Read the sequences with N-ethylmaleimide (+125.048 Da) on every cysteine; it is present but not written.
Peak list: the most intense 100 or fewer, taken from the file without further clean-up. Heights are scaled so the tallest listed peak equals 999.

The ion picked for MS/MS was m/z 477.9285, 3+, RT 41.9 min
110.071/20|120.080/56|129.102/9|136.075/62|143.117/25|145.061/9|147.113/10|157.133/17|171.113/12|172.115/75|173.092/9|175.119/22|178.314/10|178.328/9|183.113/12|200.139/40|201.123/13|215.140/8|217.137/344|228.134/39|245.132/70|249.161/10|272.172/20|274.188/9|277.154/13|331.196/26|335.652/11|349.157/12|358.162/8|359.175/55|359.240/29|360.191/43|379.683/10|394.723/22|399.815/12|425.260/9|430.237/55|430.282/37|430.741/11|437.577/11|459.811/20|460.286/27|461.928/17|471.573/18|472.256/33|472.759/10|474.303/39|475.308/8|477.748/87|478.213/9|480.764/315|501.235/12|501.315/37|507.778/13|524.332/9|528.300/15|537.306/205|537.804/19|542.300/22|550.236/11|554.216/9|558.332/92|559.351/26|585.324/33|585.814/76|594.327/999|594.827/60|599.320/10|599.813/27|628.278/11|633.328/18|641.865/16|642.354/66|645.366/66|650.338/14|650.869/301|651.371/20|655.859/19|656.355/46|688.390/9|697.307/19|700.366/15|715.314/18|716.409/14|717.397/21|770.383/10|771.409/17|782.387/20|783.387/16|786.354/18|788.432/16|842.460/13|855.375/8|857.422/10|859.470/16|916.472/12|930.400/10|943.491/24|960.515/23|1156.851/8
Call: MLNLTAASTTRPR (99%)
Modifications: none
Monoisotopic mass: 1430.7664 Da
Mass error: -1.9 ppm
Matched intensity: 68%
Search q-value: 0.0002
Observed mass: 1430.764 Da
Order taken from the database: S8-R11
Annotated peaks:
173.09: internal-TA
175.12: y1
200.14: internal-LN-CO
215.14: internal-LT
217.14: a2
228.13: internal-LN
245.13: b2
272.17: y2
359.18: b3
394.72: y7++
430.24: y8++
430.74: y8++ iso1
472.26: b4
480.76: y9++
528.30: y10-H2O++
537.31: y10++
537.80: y10++ iso1
585.32: y11-H2O++
585.81: y11-NH3++
594.33: y11++
594.83: y11++ iso1
641.87: y12-H2O++
642.35: y12-NH3++
650.87: y12++
651.37: y12++ iso1
700.37: y6-NH3
717.40: y6
771.41: y7-NH3
788.43: y7
842.46: y8-NH3
859.47: y8
943.49: y9-NH3
960.52: y9

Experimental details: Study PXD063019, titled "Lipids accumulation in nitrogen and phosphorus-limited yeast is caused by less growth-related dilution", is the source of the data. The study covers Yarrowia lipolytica and Rhodotorula toruloides. Recorded for this sample: strain: IFO0880; material: cells; method: label-free data-dependent acquisition, Orbitrap Fusion Lumos. Enzyme used for proteolysis: trypsin. Fragmented by HCD.